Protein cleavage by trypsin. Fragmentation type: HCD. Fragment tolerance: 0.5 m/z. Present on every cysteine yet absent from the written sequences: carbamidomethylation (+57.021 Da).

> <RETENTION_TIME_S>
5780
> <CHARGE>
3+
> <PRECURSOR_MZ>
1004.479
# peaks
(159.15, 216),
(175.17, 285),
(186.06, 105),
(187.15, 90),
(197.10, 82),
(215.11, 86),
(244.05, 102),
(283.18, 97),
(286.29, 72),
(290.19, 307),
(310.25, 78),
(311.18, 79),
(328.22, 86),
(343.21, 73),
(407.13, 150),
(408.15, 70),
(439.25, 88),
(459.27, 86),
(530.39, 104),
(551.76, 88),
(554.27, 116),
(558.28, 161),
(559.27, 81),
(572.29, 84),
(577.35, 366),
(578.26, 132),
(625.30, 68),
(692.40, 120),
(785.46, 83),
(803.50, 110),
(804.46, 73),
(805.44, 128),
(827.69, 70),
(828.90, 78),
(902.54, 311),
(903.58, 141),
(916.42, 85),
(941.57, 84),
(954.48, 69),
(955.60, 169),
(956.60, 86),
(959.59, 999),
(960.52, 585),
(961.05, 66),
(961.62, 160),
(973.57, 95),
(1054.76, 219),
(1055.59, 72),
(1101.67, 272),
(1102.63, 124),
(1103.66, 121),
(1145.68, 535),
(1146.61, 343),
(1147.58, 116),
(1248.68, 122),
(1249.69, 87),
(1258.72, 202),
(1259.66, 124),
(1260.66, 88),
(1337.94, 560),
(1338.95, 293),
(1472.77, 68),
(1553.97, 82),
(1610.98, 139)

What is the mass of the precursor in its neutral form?
3010.415 Da, i.e. (m/z − 1.00728) × 3.

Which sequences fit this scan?
1. FSSHVSGTLGQFYQDVLWGPLDTADDR, probability 99%

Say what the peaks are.
159.15 [immonium W] | 175.17 [y1] | 290.19 [y2] | 459.27 [b4 or y4-NH3] | 530.39 [a5] | 558.28 [b5] | 577.35 [y5] | 578.26 [y5 M+1] | 625.30 [b12(2+)] | 692.40 [y6] | 785.46 [b8-H2O] | 803.50 [b8] | 804.46 [b8 M+1] | 805.44 [y7] | 902.54 [y8] | 903.58 [y8 M+1] | 916.42 [b9] | 941.57 [y9-H2O] | 955.60 [b10-H2O or y26(3+)] | 959.59 [y9] | 960.52 [y9 M+1] | 973.57 [b10] | 1101.67 [b11] | 1102.63 [b11 M+1] | 1145.68 [y10] | 1146.61 [y10 M+1] | 1248.68 [b12] | 1249.69 [b12 M+1] | 1258.72 [y11] | 1259.66 [y11 M+1] | 1472.77 [y13]

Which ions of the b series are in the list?
b5, b8, b9, b10, b11 and b12.

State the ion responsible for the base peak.
You are looking at y9 at m/z 959.59, which corresponds to the last 9 residues (GPLDTADDR), charge 1+.